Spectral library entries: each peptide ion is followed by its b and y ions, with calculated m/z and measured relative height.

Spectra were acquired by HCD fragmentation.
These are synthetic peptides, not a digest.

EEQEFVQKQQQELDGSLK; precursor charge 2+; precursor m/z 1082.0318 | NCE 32
387.151 | 167 b3
404.250 | 999 y4
516.194 | 242 b4
519.277 | 191 y5
632.361 | 190 y6
663.262 | 188 b5
889.463 | 187 y8
1017.511 | 171 y17(2+)
1017.521 | 171 y9
1145.580 | 213 y10
1273.675 | 268 y11
1500.802 | 170 y13

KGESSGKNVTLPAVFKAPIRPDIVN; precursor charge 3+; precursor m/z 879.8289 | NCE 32
133.061 | 729 y1
186.124 | 372 b2
232.129 | 45 y2
315.166 | 87 b3
494.757 | 56 b10(2+)
546.252 | 71 b6
551.299 | 139 b11(2+)
561.835 | 73 y10(2+)
635.344 | 282 b13(2+)
684.878 | 276 b14(2+)
768.948 | 229 y14(2+)
788.390 | 81 b8
822.459 | 105 b16(2+)
857.978 | 342 b17(2+)
887.458 | 111 b9
906.504 | 129 b18(2+)
923.531 | 999 y8
925.549 | 104 y17(2+)
988.506 | 73 b10
994.568 | 857 y9
1101.590 | 324 b11
1122.663 | 375 y10
1269.731 | 407 y11
1368.800 | 247 y12
1515.817 | 60 b15
1536.890 | 223 y14

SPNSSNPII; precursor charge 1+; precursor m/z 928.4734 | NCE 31
185.092 | 221 b2
245.186 | 123 y2
299.135 | 491 b3
342.239 | 818 y3
386.167 | 707 b4
456.282 | 265 y4
473.199 | 260 b5
587.242 | 999 b6
684.295 | 238 b7
797.379 | 253 b8
841.441 | 81 y8

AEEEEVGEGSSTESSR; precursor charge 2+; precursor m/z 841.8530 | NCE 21
175.119 | 25 y1
201.087 | 63 b2
262.151 | 23 y2
330.130 | 96 b3
349.183 | 134 y3
459.172 | 74 b4
478.226 | 61 y4
579.273 | 61 y5
588.215 | 293 b5
612.771 | 28 y12(2+)
666.305 | 143 y6
677.292 | 31 y13(2+)
687.283 | 460 b6
741.813 | 114 y14(2+)
744.305 | 97 b7
753.337 | 125 y7
810.359 | 444 y8
873.347 | 205 b8
930.369 | 35 b9
939.401 | 150 y9
996.423 | 999 y10
1017.401 | 39 b10
1095.491 | 269 y11
1104.433 | 36 b11
1224.534 | 163 y12
1334.523 | 40 b13
1353.576 | 58 y13

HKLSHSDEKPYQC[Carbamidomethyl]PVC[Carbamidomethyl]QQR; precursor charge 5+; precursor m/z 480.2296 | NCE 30
175.119 | 91 y1
266.161 | 36 b2
296.137 | 51 y4(2+)
302.172 | 83 b5(2+)
303.178 | 124 y2
345.688 | 47 b6(2+)
403.201 | 63 b7(2+)
431.236 | 304 y3
441.554 | 41 b11(3+)
467.723 | 59 b8(2+)
484.241 | 131 b12(3+)
531.582 | 71 y12(3+)
531.770 | 55 b9(2+)
537.584 | 386 b13(3+)
538.242 | 141 y8(2+)
569.924 | 61 y13(3+)
569.935 | 61 b14(3+)
580.296 | 16 b10(2+)
591.267 | 999 y4
602.958 | 38 b15(3+)
661.828 | 15 b11(2+)
668.300 | 44 y10(2+)
690.335 | 17 y5
725.857 | 52 b12(2+)
805.395 | 16 b7
805.873 | 58 b13(2+)
1062.533 | 19 b9

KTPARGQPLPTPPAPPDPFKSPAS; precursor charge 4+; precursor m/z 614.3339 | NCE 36
106.050 | 67 y1
177.087 | 11 y2
230.150 | 52 b2
274.140 | 131 y3
361.172 | 49 y4
367.198 | 107 y7(2+)
370.214 | 14 b7(2+)
383.224 | 8 b11(3+)
418.741 | 32 b8(2+)
424.711 | 14 y8(2+)
473.237 | 69 y9(2+)
475.283 | 122 b9(2+)
489.267 | 42 y5
503.956 | 14 b15(3+)
521.764 | 999 y10(2+)
523.809 | 42 b10(2+)
554.341 | 10 b5
574.333 | 365 b11(2+)
622.859 | 56 b12(2+)
636.335 | 51 y6
654.335 | 30 y13(2+)
671.385 | 67 b13(2+)
706.904 | 275 b14(2+)
733.388 | 240 y7
739.421 | 31 b7
753.385 | 15 y15(2+)
848.415 | 30 y8
945.468 | 106 y9
949.558 | 71 b9
1042.520 | 61 y10
1147.658 | 61 b11

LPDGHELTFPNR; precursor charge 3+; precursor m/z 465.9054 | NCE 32
175.119 | 166 y1
193.611 | 125 y3(2+)
211.144 | 33 b2
260.629 | 16 b5(2+)
267.145 | 40 y4(2+)
289.162 | 58 y2
317.669 | 4 y5(2+)
325.151 | 176 b6(2+)
381.693 | 18 b7(2+)
383.193 | 3 b4
386.215 | 999 y3
432.217 | 6 b8(2+)
507.262 | 167 y8(2+)
520.251 | 62 b5
533.283 | 408 y4
535.773 | 173 y9(2+)
593.286 | 215 y10(2+)
634.331 | 600 y5
641.812 | 513 y11(2+)
649.294 | 171 b6
747.415 | 334 y6
762.378 | 11 b7
863.426 | 11 b8
876.457 | 280 y7
1010.494 | 2 b9
1013.516 | 21 y8
1070.538 | 44 y9
1185.565 | 28 y10

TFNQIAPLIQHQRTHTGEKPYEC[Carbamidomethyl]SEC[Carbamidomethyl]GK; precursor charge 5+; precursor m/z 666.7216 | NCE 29
147.113 | 79 y1
204.134 | 92 y2
249.123 | 506 b2
363.166 | 84 b3
364.165 | 152 y3
491.225 | 129 b4
493.208 | 23 y4
565.218 | 152 y9(2+)
580.240 | 61 y5
604.309 | 71 b5
629.266 | 37 y10(2+)
646.953 | 34 y16(3+)
675.346 | 59 b6
689.639 | 100 y17(3+)
735.325 | 164 y18(3+)
740.270 | 103 y6
772.821 | 64 y13(2+)
778.011 | 182 y19(3+)
815.706 | 175 y20(3+)
853.401 | 116 y21(3+)
869.313 | 40 y7
885.752 | 999 y22(3+)
909.431 | 513 y23(3+)
947.125 | 204 y24(3+)
1102.484 | 47 y18(2+)
1129.429 | 170 y9

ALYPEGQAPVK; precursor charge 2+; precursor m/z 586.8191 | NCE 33
147.113 | 91 y1
185.128 | 230 b2
246.181 | 19 y2
343.234 | 227 y3
348.192 | 21 b3
413.227 | 721 y8(2+)
414.271 | 115 y4
494.759 | 118 y9(2+)
542.330 | 16 y5
599.351 | 266 y6
728.394 | 258 y7
825.446 | 999 y8
988.510 | 125 y9